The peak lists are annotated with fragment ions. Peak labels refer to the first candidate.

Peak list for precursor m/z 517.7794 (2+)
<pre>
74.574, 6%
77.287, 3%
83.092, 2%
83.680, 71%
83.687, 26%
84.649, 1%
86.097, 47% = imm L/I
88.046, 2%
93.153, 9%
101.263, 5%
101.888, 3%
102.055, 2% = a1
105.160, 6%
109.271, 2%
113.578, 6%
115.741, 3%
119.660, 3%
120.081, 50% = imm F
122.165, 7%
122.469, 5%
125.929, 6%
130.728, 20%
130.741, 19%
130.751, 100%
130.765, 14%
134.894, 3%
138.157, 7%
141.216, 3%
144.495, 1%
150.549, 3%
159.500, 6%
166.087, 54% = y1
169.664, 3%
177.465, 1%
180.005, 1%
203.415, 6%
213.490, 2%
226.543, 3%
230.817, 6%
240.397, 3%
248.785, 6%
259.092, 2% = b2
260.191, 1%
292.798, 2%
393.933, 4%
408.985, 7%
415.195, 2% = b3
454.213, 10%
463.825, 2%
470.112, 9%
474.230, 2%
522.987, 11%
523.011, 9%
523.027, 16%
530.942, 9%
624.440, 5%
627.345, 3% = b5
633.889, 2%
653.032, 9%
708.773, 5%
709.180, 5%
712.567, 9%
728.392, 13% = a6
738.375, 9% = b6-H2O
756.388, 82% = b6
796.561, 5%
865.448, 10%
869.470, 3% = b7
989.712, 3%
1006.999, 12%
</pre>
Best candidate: EERIVELF - good, 95%
Modifications: none
Calculated mass: 1033.5444 Da
Precursor mass error: -0.2 ppm
Bonds covered: 5 of 7
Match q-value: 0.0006
Organism: Homo sapiens
Observed mass: 1033.544 Da
Stretches of unproven order: I4-V5

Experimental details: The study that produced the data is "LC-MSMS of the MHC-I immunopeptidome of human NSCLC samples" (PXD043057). The sample derives from Homo sapiens. Conditions of this sample: material: lung tumor tissue; clinical group: non-small cell lung carcinoma; extract: MHC class I immunoprecipitation (W6/32), eluted peptides. Prep note: protease digestion skipped. Mass spectrometer used: orbitrap.